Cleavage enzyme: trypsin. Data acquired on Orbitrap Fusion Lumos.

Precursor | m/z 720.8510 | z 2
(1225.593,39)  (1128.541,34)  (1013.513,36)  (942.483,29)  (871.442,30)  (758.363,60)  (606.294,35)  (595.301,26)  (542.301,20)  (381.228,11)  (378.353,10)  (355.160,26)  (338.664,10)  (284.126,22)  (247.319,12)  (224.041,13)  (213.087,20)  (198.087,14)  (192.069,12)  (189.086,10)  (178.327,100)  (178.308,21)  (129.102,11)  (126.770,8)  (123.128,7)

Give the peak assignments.
595.301 y(4), 758.363 y(5) +Y, 871.442 y(6) +L, 942.483 y(7) +A, 1013.513 y(8) +A, 1128.541 y(9) +D, 1225.593 y(10) +P, 198.087 b(3)-H2O, 213.087 internal PD, 355.160 internal APDA

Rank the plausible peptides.
GSAPDAALYWYAR - 0.99

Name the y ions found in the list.
y4, y5, y6, y7, y8, y9 and y10.